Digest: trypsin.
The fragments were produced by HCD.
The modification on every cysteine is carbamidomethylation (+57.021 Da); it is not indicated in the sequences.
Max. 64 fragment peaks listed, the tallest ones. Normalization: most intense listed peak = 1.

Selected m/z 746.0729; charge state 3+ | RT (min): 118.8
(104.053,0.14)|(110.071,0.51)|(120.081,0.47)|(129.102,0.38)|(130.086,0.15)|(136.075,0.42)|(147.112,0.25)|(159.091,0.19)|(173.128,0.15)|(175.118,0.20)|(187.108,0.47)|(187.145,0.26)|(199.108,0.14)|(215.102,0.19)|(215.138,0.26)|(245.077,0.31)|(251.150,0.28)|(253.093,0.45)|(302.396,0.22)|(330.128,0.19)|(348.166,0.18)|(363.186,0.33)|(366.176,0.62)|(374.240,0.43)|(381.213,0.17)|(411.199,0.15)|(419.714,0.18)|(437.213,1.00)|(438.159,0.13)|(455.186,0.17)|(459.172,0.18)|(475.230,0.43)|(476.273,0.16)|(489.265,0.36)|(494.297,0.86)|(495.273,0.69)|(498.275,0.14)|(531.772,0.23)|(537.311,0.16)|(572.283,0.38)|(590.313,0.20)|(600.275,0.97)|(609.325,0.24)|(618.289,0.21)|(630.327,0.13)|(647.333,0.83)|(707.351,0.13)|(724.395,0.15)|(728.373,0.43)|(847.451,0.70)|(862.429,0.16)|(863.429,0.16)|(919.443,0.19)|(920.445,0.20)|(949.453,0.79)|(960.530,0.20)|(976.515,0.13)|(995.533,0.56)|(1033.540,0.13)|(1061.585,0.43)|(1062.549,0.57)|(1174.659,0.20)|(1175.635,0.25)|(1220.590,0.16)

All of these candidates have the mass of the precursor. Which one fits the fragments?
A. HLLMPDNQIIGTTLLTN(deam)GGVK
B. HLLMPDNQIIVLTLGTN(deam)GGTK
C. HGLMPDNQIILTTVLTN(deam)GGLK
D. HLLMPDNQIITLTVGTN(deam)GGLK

D
Counting the matched b and y ions gives 12 for A, 12 for B, 5 for C and 18 for D.

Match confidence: 99%
Peak annotations: immonium M at 104.053; immonium H at 110.071; y(1)-H2O at 129.102; y(1)-NH3 at 130.086; y(1) at 147.112; IT-CO internal at 187.145; IT internal at 215.138; b(2) at 251.150; y(4) at 374.240; b(7)++ at 411.199; PDNQ internal at 455.186; b(8)++ at 475.230; y(5) at 489.265; b(4) at 495.273; b(9)++ at 531.772; y(6) at 590.313; y(7) at 647.333; b(6) at 707.351; y(9) at 847.451; b(8) at 949.453; y(10) at 960.530; y(11) at 1061.585; b(9) at 1062.549; y(12) at 1174.659; b(10) at 1175.635